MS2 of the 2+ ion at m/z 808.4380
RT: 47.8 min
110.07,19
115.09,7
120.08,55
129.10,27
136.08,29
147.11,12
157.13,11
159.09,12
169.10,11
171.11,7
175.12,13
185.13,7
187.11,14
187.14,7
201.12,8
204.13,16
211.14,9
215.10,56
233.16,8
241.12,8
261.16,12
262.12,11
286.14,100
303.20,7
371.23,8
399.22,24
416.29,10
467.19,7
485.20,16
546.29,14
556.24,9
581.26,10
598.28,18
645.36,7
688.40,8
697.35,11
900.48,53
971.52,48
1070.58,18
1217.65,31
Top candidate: DVAIFVAPDNSAIVGK, very strong, 99%
Modifications: none
Formula: C73H118N18O23
Mass error: -0.2 ppm
Matched intensity: 79%
Bond coverage: 11 of 15
Neutral mass: 1614.861 Da
Residues the ladder does not order: D1-V2, P8-D9, N10-A12
Fragment assignments: 120.08: imm(F), 129.10: y(1)-18, 147.11: y(1), 157.13: int. AI-28, 169.10: int. AP, 171.11: int. VA, 185.13: int. AI, 187.11: a(2), 204.13: y(2), 215.10: b(2), 233.16: int. IF-28, 261.16: int. IF, 286.14: b(3), 303.20: y(3), 371.23: a(4), 399.22: b(4), 416.29: y(4), 485.20: int. PDNSA, 546.29: b(5), 598.28: int. PDNSAI, 645.36: b(6), 688.40: y(7), 900.48: y(9), 971.52: y(10), 1070.58: y(11), 1217.65: y(12)

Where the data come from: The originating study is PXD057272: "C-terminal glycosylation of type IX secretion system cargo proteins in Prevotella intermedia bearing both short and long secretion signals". Source species: Prevotella intermedia ATCC 25611 = DSM 20706. The sample: strain: ATCC 25611; medium: brain-heart infusion and tryptic soy broth with hemin, vitamin K and cysteine; time: 24 h growth. For digestion, trypsin was used. Source instrument: Orbitrap Fusion Lumos.